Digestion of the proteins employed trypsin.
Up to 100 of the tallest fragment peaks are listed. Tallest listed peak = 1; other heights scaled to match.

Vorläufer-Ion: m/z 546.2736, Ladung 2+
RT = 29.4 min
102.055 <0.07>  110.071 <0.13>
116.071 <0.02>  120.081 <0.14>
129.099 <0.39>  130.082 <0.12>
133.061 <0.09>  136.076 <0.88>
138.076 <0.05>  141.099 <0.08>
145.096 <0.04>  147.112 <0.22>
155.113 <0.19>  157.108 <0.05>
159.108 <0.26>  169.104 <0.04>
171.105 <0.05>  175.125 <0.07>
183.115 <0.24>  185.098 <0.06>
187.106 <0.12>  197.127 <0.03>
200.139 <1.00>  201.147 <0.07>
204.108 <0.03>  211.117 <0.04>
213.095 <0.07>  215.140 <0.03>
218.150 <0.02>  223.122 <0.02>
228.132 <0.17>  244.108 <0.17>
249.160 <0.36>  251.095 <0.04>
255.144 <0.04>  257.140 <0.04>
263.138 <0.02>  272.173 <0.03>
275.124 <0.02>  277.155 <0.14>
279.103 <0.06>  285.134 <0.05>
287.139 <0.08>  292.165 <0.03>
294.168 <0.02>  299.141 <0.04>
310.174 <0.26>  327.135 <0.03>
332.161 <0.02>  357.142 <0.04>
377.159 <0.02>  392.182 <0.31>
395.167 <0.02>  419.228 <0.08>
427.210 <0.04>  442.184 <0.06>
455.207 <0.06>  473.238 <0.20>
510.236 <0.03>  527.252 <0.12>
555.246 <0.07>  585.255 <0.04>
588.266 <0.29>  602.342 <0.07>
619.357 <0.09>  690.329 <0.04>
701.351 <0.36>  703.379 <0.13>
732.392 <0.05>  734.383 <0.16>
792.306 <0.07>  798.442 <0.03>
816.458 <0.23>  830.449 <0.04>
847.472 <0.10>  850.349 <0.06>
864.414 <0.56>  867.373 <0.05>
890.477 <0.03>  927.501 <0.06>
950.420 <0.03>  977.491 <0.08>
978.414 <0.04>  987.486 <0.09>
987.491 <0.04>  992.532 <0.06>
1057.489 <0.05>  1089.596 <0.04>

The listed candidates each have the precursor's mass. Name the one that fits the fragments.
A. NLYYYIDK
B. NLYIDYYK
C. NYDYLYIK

Selected: B, NLYIDYYK. Matched b and y ions per candidate: 5 for A, 8 for B and 2 for C.

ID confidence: 99%
Interpreted peaks:
136.076 → imm. Y
147.112 → y1
200.139 → a2
228.132 → b2
292.165 → y2-H2O
310.174 → y2
392.182 → YID internal
473.238 → y3
555.246 → YIDY internal
588.266 → y4
701.351 → y5
864.414 → y6
977.491 → y7